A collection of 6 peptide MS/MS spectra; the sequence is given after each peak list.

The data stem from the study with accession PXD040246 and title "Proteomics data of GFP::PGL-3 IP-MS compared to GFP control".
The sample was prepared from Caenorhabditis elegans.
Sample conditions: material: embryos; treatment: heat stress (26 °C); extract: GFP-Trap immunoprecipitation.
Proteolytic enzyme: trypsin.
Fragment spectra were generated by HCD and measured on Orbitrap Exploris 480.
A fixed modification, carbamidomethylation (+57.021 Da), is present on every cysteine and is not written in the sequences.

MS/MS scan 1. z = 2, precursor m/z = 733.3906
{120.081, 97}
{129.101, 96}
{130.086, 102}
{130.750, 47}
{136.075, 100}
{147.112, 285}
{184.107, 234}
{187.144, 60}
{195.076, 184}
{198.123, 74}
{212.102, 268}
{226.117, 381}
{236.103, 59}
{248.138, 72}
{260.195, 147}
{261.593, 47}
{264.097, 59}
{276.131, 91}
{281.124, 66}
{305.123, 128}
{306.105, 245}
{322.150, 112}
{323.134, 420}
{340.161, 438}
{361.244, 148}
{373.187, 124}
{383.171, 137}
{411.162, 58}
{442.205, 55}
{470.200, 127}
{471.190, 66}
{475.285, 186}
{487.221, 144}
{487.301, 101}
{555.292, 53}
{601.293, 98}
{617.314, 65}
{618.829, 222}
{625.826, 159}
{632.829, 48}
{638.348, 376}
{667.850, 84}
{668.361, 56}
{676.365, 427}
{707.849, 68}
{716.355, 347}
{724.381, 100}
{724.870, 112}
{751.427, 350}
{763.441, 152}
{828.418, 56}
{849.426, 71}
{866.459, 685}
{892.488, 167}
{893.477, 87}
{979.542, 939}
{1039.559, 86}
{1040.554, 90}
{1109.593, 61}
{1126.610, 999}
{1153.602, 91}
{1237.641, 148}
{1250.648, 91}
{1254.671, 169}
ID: NPQFLDLYNTIK, probability 0.99
Organism: Caenorhabditis elegans; Observed mass: 1464.767 Da
Identified fragments:
120.081	imm(F)
129.101	y1-18
130.086	y1-17
136.075	imm(Y)
147.112	y1
184.107	a2
195.076	b2-17
198.123	internal PQ-28
212.102	b2
226.117	internal PQ
248.138	internal QF-28
260.195	y2
276.131	internal QF
322.150	b3-18
323.134	b3-17
340.161	b3
361.244	y3
373.187	internal PQF
470.200	b4-17
475.285	y4
555.292	y9-17(2+)
601.293	internal PQFLD
618.829	y10-18(2+)
638.348	y5
667.850	y11-17(2+)
676.365	y11(2+)
724.381	precursor-18(2+)
724.870	precursor-17(2+)
751.427	y6
828.418	b7
849.426	y7-17
866.459	y7
979.542	y8
1109.593	y9-17
1126.610	y9
1237.641	y10-17
1254.671	y10

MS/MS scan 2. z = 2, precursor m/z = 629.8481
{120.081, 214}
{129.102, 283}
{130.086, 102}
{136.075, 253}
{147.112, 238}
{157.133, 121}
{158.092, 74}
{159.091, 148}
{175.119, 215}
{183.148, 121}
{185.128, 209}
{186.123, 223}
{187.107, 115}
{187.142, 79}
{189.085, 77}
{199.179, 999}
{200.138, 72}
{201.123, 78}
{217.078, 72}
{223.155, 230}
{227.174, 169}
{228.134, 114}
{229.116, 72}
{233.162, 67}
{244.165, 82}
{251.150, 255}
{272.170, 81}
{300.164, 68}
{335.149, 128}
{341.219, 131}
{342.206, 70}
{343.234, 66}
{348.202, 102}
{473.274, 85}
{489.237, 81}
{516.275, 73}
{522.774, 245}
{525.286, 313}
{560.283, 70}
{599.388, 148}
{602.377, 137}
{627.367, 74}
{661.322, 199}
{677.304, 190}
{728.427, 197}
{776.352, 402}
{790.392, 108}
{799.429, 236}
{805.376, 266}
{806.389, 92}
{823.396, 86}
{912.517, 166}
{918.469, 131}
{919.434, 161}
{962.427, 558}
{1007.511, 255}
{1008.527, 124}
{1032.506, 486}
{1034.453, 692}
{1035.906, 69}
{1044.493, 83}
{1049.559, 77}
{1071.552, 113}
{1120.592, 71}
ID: IINLNEACALK, probability 0.90
Organism: Caenorhabditis elegans; Observed mass: 1257.682 Da
Identified fragments:
129.102	y1-18
130.086	y1-17
147.112	y1
199.179	a2
227.174	b2
341.219	b3
805.376	y7
918.469	y8
1032.506	y9

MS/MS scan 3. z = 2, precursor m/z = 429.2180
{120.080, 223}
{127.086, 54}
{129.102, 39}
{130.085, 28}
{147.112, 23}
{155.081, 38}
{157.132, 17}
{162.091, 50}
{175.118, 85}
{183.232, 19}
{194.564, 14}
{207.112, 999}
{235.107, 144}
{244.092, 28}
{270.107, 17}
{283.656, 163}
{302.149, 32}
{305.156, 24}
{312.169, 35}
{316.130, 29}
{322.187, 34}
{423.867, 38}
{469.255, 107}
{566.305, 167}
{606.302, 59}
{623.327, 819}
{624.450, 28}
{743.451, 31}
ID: SFGPFFR, probability 0.99
Organism: Caenorhabditis elegans; Observed mass: 856.421 Da
Identified fragments:
120.080	imm(F)
127.086	internal GP-28
155.081	internal GP
175.118	y1
207.112	a2
235.107	b2
283.656	y4(2+)
302.149	internal FGP
305.156	y2-17
312.169	y5(2+)
322.187	y2
469.255	y3
566.305	y4
606.302	y5-17
623.327	y5

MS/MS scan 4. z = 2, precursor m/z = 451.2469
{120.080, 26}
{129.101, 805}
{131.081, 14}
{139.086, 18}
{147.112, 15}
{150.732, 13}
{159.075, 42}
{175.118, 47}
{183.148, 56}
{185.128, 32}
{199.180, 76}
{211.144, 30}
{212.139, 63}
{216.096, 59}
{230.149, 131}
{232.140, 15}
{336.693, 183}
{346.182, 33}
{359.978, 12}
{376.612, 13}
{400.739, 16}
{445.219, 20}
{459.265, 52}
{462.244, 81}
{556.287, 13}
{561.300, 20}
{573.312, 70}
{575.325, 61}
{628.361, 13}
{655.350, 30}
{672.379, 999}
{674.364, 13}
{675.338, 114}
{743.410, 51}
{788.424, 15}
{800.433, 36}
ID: TGGLNLNGR, probability 0.90
Organism: Caenorhabditis elegans; Observed mass: 900.479 Da
Identified fragments:
131.081	a2
159.075	b2
175.118	y1
216.096	b3
232.140	y2
346.182	y3
459.265	y4
556.287	y5-17
573.312	y5
743.410	y7
800.433	y8

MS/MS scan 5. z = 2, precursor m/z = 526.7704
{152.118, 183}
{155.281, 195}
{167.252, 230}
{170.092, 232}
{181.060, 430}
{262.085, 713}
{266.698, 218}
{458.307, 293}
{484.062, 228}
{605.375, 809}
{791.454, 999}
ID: NM(ox)WFILGR, probability 0.90
Organism: Caenorhabditis elegans; Observed mass: 1051.526 Da
Identified fragments:
262.085	b2
458.307	y4
605.375	y5
791.454	y6

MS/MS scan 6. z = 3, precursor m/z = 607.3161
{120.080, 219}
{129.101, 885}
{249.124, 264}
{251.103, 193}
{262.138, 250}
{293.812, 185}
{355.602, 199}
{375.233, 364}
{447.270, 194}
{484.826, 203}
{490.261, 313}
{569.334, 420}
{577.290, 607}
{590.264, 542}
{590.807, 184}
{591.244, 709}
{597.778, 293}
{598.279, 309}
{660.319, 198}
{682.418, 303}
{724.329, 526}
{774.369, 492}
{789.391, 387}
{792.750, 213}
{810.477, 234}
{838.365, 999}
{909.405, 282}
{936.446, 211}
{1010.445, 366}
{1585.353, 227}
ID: KLAQQLQTANM(ox)SDSIR, probability 0.99
Organism: Caenorhabditis elegans; Observed mass: 1818.926 Da
Identified fragments:
375.233	y3
490.261	y4
569.334	b5
577.290	y5
682.418	b6
724.329	y6
774.369	y7-64
810.477	b7
838.365	y7
909.405	y8
1010.445	y9